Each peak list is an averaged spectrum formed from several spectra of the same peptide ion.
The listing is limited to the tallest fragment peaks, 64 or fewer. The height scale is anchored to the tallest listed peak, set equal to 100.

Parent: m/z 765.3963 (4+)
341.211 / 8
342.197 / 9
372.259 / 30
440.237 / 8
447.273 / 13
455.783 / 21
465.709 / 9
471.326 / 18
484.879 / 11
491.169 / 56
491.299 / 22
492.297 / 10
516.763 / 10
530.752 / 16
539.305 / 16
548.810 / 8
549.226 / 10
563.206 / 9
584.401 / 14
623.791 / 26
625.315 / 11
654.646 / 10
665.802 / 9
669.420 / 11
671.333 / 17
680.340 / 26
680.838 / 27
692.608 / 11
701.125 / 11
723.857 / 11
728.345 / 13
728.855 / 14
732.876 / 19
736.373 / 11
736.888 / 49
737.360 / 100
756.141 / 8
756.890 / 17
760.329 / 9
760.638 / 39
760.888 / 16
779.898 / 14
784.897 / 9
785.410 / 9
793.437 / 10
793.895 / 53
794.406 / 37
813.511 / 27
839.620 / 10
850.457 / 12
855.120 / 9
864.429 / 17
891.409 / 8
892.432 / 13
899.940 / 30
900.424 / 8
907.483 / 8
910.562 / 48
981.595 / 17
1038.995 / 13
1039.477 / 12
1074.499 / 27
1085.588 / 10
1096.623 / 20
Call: EGAHTAVSHGLWLN(deam)IPDYDAPTQLVKPK (prob. 0.90)
Explained intensity: 49% | Backbone bonds with an ion: 13 of 27 | Organism: Zea mays | Order not fixed by the main ion series: E1-T5, A6-L11, N14-I15, P16-D17, T22-Q23, K26-K28
Peaks accounted for:
372.26 → y3
471.33 → y4
584.40 → y5
813.51 → y7
910.56 → y8
455.78 → y8(2+)
981.60 → y9
491.30 → y9(2+)
1096.62 → y10
548.81 → y10(2+)
736.37 → y13(2+)
850.46 → y15(2+)
855.12 → y23(3+)
530.75 → b11(2+)
623.79 → b12(2+)
680.34 → b13(2+)
794.41 → b15(2+)
900.42 → b17(2+)
1039.48 → b19(2+)
447.27 → y8-NH3(2+)
549.23 → b6-H2O
671.33 → b13-H2O(2+)
728.86 → b14-H2O(2+)
785.41 → b15-H2O(2+)
891.41 → b17-H2O(2+)
760.89 → p-H2O(4+)
341.21 → internal QLV
342.20 → internal LN(deam)I
491.17 → internal PDYD
539.31 → internal PTQLV
680.84 → b13(2+) 13C

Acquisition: The sample is from Zea mays. Fragmentation type: CID.